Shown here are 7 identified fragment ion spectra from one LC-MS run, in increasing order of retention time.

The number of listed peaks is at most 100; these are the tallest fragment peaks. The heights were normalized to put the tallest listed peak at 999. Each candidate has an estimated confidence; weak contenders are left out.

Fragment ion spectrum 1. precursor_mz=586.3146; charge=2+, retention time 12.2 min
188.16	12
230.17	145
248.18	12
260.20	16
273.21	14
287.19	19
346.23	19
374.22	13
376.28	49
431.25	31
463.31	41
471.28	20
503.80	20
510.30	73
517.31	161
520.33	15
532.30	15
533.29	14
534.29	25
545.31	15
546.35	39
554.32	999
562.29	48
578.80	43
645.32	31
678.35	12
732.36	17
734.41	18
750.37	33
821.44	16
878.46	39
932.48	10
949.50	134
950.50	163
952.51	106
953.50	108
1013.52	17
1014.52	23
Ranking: {"(+229.16)-GSGMM(+15.99)SK(+229.16)": 0.90}
PTMs: a TMT 6/10/11-plex tag on the N-terminus, oxidation on M5 and a TMT 6/10/11-plex tag on K7
Monoisotopic mass: 1170.6143 Da
Share of listed intensity explained: 58%
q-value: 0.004
Protein's organism: Rattus norvegicus
Matched peaks:
230.17  intact tag
287.19  b1
346.23  a2
374.22  b2
376.28  y1
431.25  b3
463.31  y2
534.29  a4
546.35  y3-64
554.32  parent-64(2+)
562.29  b4
645.32  b5-64
732.36  b6-64
734.41  y5-64
821.44  y6-64

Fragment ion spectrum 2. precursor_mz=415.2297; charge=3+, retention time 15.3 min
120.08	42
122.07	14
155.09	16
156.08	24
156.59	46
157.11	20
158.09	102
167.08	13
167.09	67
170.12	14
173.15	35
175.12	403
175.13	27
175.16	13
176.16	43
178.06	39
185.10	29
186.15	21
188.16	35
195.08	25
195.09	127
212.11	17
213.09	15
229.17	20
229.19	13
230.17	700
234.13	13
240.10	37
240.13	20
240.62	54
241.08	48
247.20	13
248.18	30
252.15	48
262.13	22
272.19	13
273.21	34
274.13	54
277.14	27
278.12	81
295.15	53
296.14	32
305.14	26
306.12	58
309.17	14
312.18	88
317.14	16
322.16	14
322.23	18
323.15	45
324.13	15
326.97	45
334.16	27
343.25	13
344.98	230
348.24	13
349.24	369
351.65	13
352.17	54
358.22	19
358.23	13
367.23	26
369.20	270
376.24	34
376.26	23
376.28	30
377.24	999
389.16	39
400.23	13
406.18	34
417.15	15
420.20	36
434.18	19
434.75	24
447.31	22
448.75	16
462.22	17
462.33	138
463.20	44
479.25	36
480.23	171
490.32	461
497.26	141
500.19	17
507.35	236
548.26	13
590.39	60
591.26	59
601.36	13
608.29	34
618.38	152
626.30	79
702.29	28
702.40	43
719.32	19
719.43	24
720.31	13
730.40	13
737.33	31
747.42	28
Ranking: {"(+229.16)-FLQEQGHR": 0.99}
PTMs: a TMT 6/10/11-plex tag on the N-terminus
Monoisotopic mass: 1242.6672 Da
Share of listed intensity explained: 69%
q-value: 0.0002
Matched peaks:
120.08  imm(F)
156.59  y2(2+)
157.11  y1-18
158.09  y1-17
167.09  GH-28 internal
175.12  y1
185.10  y3(2+)
195.09  GH internal
230.17  intact tag
240.62  y4-17(2+)
295.15  y2-17
312.18  y2
323.15  QGH internal
349.24  a1
352.17  y3-17
369.20  y3
377.24  b1
462.33  a2
479.25  y4-18
480.23  y4-17
490.32  b2
497.26  y4
590.39  a3
601.36  b3-17
608.29  y5-18
618.38  b3
626.30  y5
719.43  a4
730.40  b4-17
737.33  y6-17
747.42  b4

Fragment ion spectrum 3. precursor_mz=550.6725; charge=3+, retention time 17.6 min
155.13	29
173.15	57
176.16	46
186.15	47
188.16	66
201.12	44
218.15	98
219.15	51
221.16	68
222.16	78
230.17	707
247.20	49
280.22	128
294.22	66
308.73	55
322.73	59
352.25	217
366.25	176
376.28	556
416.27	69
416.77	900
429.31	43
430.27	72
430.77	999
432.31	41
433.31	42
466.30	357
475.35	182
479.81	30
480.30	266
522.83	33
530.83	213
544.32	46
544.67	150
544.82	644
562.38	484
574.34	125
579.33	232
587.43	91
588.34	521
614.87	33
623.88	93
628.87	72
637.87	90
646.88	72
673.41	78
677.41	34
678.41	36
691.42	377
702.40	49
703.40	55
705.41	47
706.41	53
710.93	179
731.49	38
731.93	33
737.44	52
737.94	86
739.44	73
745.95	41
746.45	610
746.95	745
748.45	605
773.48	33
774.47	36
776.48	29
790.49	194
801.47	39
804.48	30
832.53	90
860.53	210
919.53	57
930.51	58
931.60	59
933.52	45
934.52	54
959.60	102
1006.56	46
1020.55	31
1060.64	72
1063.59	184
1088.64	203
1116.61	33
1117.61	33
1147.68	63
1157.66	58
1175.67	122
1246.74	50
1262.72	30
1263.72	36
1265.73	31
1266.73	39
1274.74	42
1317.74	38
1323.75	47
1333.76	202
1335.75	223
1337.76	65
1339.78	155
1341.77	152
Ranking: {"(+229.16)-K(+229.16)GSEVESVK(+229.16)": 0.99}
PTMs: a TMT 6/10/11-plex tag on the N-terminus, a TMT 6/10/11-plex tag on K1 and a TMT 6/10/11-plex tag on K9
Monoisotopic mass: 1648.9968 Da
Share of listed intensity explained: 50%
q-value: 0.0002
Protein's organism: Rattus norvegicus
Matched peaks:
230.17  intact tag
294.22  b1(2+)
322.73  b2(2+)
366.25  b3(2+)
376.28  y1
430.77  b4(2+)
475.35  y2
480.30  b5(2+)
544.67  parent-18(3+)
544.82  b6(2+)
562.38  y3
579.33  b7-18(2+)
587.43  b1
588.34  b7(2+)
628.87  b8-18(2+)
637.87  b8(2+)
673.41  y4-18
691.42  y4
731.49  b3
790.49  y5
832.53  a4
860.53  b4
919.53  y6
931.60  a5
959.60  b5
1006.56  y7
1060.64  a6
1063.59  y8
1088.64  b6
1147.68  a7
1157.66  b7-18
1175.67  b7
1246.74  a8
1274.74  b8

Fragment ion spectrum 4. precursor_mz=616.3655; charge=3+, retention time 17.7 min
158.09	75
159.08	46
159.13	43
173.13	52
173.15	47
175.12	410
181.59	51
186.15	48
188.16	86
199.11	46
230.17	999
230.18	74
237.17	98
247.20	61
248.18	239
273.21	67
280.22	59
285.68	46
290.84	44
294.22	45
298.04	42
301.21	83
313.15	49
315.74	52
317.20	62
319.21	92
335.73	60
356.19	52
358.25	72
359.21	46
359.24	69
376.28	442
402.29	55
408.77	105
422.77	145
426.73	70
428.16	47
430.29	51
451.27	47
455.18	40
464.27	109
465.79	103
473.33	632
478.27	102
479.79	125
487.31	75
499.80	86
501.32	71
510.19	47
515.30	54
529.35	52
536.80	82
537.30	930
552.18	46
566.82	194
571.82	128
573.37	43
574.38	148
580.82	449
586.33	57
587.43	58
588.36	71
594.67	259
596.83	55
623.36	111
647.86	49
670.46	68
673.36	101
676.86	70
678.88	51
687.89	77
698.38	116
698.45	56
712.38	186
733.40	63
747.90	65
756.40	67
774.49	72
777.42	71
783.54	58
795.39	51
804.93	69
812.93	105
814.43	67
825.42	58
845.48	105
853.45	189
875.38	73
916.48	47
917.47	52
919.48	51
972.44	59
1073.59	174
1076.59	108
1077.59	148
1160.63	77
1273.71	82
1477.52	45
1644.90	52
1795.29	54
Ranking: {"(+229.16)-K(+229.16)AGENDSITPK(+229.16)": 0.99}
PTMs: a TMT 6/10/11-plex tag on the N-terminus, a TMT 6/10/11-plex tag on K1 and a TMT 6/10/11-plex tag on K11
Monoisotopic mass: 1846.0769 Da
Share of listed intensity explained: 43%
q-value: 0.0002
Protein's organism: Rattus norvegicus
Matched peaks:
230.17  intact tag
237.17  y2(2+)
294.22  b1(2+)
358.25  b3(2+)
376.28  y1
422.77  b4(2+)
473.33  y2
479.79  b5(2+)
537.30  b6(2+)
571.82  b7-18(2+)
574.38  y3
580.82  b7(2+)
587.43  b1
678.88  b9-18(2+)
687.89  b9(2+)
774.49  y5
1073.59  b6
1160.63  b7
1273.71  b8

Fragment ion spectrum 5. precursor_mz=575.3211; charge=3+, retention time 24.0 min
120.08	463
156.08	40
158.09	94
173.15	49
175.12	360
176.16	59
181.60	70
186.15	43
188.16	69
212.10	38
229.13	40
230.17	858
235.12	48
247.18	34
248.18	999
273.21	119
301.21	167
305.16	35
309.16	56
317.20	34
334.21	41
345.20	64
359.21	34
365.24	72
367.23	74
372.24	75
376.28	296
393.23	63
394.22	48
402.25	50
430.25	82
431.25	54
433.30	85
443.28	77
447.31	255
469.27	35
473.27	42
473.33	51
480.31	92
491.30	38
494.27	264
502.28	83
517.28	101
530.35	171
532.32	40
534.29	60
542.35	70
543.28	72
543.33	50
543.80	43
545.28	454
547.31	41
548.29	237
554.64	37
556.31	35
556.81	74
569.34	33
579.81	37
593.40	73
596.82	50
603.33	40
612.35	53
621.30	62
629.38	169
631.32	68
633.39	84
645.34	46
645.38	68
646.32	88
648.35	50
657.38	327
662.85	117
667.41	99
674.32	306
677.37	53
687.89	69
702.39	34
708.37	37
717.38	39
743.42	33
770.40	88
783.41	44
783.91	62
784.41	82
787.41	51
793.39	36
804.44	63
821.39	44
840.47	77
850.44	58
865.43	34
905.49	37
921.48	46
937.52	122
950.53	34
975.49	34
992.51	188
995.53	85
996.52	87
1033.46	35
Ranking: {"(+229.16)-SNAERPPNPPLFR": 0.99}
PTMs: a TMT 6/10/11-plex tag on the N-terminus
Monoisotopic mass: 1722.9368 Da
Share of listed intensity explained: 30%
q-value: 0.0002
Matched peaks:
120.08  imm(F)
158.09  y1-17
175.12  y1
230.17  intact tag
305.16  y2-17
309.16  PPN internal
317.20  b1
394.22  b5(2+)
431.25  b2
469.27  y8(2+)
502.28  b3
532.32  y4
547.31  y9(2+)
548.29  b8(2+)
596.82  b9(2+)
603.33  y10-17(2+)
612.35  y5-17
629.38  y5
631.32  b4
645.34  b10(2+)
743.42  y6
770.40  b5-17
840.47  y7
937.52  y8

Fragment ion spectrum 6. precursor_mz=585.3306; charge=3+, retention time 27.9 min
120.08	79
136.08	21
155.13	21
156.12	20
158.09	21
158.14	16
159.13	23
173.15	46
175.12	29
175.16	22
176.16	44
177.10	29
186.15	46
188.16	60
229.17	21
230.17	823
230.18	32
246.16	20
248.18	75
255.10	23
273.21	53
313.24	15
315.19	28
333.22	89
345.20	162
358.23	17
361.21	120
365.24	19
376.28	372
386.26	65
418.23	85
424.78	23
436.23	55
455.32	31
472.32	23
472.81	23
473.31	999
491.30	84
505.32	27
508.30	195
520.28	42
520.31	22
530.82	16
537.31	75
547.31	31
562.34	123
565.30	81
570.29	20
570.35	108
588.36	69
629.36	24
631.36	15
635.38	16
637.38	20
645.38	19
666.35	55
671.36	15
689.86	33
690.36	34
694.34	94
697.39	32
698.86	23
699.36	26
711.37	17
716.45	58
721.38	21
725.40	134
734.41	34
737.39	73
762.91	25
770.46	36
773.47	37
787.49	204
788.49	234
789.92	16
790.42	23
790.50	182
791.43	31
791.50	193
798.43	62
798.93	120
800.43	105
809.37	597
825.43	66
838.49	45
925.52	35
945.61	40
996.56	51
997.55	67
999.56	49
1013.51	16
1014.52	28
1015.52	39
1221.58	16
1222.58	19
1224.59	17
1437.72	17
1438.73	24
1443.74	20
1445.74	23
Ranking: {"(+229.16)-MGFEDPK(+229.16)DK(+229.16)": 0.99}
PTMs: a TMT 6/10/11-plex tag on the N-terminus, a TMT 6/10/11-plex tag on K7 and a TMT 6/10/11-plex tag on K9
Monoisotopic mass: 1752.9689 Da
Share of listed intensity explained: 50%
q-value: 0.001
Protein's organism: Rattus norvegicus
Matched peaks:
120.08  imm(F)
230.17  intact tag
333.22  a1
361.21  b1
376.28  y1
418.23  b2
424.78  y3(2+)
473.31  y4(2+)
491.30  y2
530.82  y5(2+)
537.31  a3
565.30  b3
570.35  DPK(+229.16) internal
666.35  a4
689.86  b8(2+)
690.36  b8(2+) 13C
694.34  b4
697.39  y8(2+)
809.37  b5
945.61  y4

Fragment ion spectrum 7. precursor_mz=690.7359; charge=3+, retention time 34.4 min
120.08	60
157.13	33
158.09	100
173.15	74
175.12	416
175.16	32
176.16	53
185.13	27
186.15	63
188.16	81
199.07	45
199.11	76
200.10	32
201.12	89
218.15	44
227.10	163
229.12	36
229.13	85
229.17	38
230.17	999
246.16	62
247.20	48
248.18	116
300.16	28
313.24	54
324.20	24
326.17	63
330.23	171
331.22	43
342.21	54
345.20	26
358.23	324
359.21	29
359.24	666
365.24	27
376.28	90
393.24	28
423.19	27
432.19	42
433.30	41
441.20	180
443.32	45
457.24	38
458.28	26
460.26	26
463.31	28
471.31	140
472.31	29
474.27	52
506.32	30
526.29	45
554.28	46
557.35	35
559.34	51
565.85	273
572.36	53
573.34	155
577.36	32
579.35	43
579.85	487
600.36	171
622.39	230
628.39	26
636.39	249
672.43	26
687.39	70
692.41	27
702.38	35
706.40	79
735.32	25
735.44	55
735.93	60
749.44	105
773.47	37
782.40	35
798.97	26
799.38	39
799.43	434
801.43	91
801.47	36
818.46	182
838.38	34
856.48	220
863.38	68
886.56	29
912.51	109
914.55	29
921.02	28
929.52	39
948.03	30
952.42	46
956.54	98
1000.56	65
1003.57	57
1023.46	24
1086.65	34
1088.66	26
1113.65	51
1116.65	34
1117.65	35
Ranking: {"(+229.16)-QLESNK(+229.16)IPEVDLAR": 0.99}
PTMs: a TMT 6/10/11-plex tag on the N-terminus and a TMT 6/10/11-plex tag on K6
Monoisotopic mass: 2069.1886 Da
Share of listed intensity explained: 67%
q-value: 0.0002
Protein's organism: Rattus norvegicus
Matched peaks:
157.13  LA-28 internal
158.09  y1-17
175.12  y1
185.13  LA internal
199.11  PE-28 internal
201.12  EV-28 internal
227.10  PE internal
229.12  EV internal
229.13  y2-17
230.17  intact tag
246.16  y2
300.16  DLA internal
326.17  PEV internal
330.23  a1
342.21  y3-17
358.23  b1
359.24  y3
441.20  PEVD internal
443.32  a2
457.24  y4-17
471.31  b2
472.31  NK(+229.16) internal
474.27  y4
554.28  PEVDL internal
559.34  SNK(+229.16) internal
572.36  a3
573.34  y5
579.85  b6(2+)
600.36  b3
636.39  b7(2+)
672.43  SNK(+229.16)I internal
687.39  b4
692.41  y10(2+)
702.38  y6
735.93  y11(2+)
749.44  b9(2+)
782.40  y7-17
798.97  b10(2+)
799.43  y7
801.43  b5
856.48  b11(2+)
912.51  y8

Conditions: Derived from Rattus norvegicus. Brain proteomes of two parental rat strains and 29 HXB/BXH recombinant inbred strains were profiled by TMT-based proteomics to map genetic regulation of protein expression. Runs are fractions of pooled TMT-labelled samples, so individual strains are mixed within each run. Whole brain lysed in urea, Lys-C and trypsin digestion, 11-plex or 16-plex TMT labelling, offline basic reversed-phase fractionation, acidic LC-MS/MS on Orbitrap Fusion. Recorded for this sample: material: whole brain. Digest: trypsin. The measurements used Orbitrap Fusion as the mass spectrometer and HCD for fragmentation.